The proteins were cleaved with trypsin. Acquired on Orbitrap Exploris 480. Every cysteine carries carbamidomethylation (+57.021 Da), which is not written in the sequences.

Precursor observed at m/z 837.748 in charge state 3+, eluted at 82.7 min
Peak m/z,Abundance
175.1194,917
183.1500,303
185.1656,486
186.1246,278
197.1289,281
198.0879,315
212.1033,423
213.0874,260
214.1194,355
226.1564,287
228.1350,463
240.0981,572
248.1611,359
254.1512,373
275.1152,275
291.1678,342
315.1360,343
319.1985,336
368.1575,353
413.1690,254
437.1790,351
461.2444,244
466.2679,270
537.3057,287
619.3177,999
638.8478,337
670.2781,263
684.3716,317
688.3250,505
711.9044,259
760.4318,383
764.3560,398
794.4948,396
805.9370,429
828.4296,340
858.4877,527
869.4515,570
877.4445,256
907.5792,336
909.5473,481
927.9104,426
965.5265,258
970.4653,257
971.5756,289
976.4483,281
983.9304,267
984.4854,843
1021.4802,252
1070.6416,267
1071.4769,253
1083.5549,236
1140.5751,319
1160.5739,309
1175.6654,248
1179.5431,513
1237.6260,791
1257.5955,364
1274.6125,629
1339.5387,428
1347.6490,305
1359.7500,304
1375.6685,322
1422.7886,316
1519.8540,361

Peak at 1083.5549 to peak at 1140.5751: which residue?
The gap amounts to 57.0202; the matching residue is glycine (G) at residue mass 57.0215.

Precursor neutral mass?
2510.222 Da. Working: subtract the proton mass 1.00728 from the m/z, then multiply by 3.

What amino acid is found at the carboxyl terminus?
Lysine (K)

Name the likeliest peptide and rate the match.
GPVQNLDDHLANPGVN[+0.9840]NAFAFATK, good, 95%

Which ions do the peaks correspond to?
| m/z | ion |
|---|---|
| 248.1611 | y2 |
| 319.1985 | y3 |
| 466.2679 | y4 |
| 537.3057 | y5 |
| 684.3716 | y6 |
| 869.4515 | y8 |
| 984.4854 | y9 |
| 1083.5549 | y10 |
| 1140.5751 | y11 |
| 1237.6260 | y12 |
| 619.3177 | y12^2 |
| 254.1512 | b3 |
| 976.4483 | b9 |
| 1160.5739 | b11 |
| 1274.6125 | b12 |
| 1257.5955 | b12-NH3 |
| 226.1564 | a3 |

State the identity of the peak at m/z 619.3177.
m/z 619.3177 = y12^2; the last 12 residues (PGVNNAFAFATK), charge 2+.

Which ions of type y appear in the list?
y2, y3, y4, y5, y6, y8, y9, y10, y11 and y12.

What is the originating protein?
Chlorophyll a-b binding protein, chloroplastic (CHLRE_06g284250v5, A8J270), residues 226 to 249; the same sequence is also encoded elsewhere (other genes: 1).

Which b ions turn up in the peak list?
b3, b9, b11 and b12.